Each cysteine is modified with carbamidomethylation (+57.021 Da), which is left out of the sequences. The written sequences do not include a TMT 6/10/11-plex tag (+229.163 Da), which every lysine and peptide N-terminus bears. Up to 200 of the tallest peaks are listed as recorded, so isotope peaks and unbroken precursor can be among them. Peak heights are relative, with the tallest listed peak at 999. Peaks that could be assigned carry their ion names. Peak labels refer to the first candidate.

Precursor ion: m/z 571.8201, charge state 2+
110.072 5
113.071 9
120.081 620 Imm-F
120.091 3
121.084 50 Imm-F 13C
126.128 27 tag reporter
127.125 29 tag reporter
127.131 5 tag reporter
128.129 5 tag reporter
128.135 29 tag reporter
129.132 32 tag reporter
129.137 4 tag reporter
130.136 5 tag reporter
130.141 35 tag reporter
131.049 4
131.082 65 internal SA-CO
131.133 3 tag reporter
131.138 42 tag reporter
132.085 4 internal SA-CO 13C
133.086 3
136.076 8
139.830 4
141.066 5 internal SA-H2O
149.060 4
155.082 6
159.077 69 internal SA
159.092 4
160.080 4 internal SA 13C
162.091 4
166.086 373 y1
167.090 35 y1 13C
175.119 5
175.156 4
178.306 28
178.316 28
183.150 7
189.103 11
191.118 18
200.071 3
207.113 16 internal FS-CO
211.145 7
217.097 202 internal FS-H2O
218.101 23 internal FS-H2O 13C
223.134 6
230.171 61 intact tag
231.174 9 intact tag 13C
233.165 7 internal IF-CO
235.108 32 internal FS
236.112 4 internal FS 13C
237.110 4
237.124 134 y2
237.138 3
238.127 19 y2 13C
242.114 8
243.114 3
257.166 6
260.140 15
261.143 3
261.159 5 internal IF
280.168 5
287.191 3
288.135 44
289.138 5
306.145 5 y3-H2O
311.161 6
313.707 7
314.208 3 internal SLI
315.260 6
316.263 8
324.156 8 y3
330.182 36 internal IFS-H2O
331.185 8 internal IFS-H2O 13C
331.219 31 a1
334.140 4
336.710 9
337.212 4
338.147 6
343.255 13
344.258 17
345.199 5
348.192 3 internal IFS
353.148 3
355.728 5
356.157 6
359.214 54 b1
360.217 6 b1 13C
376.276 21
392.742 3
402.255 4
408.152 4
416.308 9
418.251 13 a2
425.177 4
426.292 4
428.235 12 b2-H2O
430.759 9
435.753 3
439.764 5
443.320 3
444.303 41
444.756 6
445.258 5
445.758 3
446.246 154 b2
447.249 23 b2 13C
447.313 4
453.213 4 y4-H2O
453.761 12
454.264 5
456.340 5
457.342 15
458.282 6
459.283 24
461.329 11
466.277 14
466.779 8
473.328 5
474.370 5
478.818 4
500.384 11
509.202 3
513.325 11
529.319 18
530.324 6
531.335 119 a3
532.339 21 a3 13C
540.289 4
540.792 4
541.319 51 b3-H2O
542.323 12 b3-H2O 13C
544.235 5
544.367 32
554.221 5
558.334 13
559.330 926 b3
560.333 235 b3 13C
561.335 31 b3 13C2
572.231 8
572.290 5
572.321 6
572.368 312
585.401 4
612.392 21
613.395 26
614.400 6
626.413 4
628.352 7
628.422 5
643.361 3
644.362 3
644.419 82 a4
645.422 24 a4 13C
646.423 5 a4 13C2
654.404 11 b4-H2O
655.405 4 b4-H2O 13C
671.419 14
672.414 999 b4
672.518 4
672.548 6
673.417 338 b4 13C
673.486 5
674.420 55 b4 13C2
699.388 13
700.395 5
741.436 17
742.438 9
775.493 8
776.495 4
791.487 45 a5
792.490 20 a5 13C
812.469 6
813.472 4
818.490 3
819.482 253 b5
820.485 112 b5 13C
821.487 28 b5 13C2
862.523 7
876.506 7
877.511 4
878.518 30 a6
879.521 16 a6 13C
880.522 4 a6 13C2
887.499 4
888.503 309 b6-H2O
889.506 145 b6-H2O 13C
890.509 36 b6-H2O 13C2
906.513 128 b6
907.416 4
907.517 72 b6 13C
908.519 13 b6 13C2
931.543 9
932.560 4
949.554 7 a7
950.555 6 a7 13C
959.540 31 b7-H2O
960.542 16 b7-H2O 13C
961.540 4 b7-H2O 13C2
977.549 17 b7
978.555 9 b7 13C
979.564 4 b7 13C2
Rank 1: ESLIFSAF
Match confidence: 99%
Competing matches: n/a
Modified residues: only the fixed ones
Formula: C52[13C]4H84N9[15N]O15
Calculated monoisotopic mass: 1141.6222 Da
Precursor error: +3.0 ppm
Intensity explained: 84%
Backbone bonds with an ion: 7 of 7
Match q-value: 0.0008
Precursor neutral mass: 1141.626 Da
Termini: one end was not made by the enzyme

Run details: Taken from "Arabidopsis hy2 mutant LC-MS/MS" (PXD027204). The sample was prepared from Arabidopsis thaliana. Experimental condition: strain: Col-4; material: seedlings; genotype: wild type; medium: half-strength Murashige and Skoog, 1% sucrose, agar; fraction: 5. Proteins were digested with trypsin. Instrument = Orbitrap Fusion Lumos; fragmentation = HCD.